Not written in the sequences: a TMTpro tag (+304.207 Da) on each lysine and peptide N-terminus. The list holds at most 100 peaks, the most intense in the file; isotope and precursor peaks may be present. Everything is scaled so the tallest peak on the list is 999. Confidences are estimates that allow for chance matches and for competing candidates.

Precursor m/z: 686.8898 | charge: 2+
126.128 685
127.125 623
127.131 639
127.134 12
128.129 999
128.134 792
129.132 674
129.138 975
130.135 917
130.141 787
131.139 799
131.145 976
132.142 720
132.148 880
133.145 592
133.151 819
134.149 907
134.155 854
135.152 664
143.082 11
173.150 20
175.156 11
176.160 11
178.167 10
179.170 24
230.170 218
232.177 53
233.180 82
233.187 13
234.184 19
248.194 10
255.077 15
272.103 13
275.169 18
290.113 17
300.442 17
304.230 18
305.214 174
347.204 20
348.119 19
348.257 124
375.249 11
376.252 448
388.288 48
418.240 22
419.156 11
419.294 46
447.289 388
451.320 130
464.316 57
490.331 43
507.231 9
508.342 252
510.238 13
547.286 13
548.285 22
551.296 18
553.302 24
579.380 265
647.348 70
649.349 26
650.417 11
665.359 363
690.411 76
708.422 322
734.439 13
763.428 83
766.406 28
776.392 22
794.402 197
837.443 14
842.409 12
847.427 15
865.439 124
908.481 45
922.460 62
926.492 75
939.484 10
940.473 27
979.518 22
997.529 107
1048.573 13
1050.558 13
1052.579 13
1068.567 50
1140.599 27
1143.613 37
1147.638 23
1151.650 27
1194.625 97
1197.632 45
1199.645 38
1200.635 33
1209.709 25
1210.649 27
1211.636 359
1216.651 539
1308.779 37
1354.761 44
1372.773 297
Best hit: AAW(diox)EAGK
Confidence: 0.90
Close rivals: nothing close
Modified residues: dioxidation on W3
Formula: C49[13C]14H99N11[15N]4O18
Share of listed intensity explained: 88%
Cleavages seen: 6 of 6
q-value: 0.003
Source protein: Acetyl-CoA acetyltransferase, mitochondrial (ACAT1, P24752)
Residues: 224-230
Protein's organism: Homo sapiens
Observed mass: 1371.765 Da
Order taken from the database: none
Fragment annotation:
126.13	reporter
127.13	reporter
127.13	reporter
127.13	reporter
128.13	reporter
128.13	reporter
129.13	reporter
129.14	reporter
130.14	reporter
130.14	reporter
131.14	reporter
131.15	reporter
132.14	reporter
132.15	reporter
133.15	reporter
133.15	reporter
134.15	reporter
134.16	reporter
135.15	reporter
290.11	AW(diox) internal
305.21	cleaved tag
348.12	W(diox)E internal
348.26	a1
376.25	b1
419.16	AW(diox)E internal
419.29	a2
447.29	b2
451.32	y1
490.33	y2-18
508.34	y2
579.38	y3
647.35	b3-18
665.36	b3
690.41	y4-18
708.42	y4
766.41	a4
776.39	b4-18
794.40	b4
837.44	a5
847.43	b5-18
865.44	b5
908.48	y5-18
922.46	b6
926.49	y5
979.52	y6-18
997.53	y6
1372.77	parent

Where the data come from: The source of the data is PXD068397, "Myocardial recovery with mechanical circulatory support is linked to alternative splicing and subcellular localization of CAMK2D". Taxon: Homo sapiens. The proteins underwent trypsin digestion. MS/MS acquired on Q Exactive HF-X. These are deconvoluted peaks, so an ion of higher charge, the precursor included, can appear at its 1+ m/z.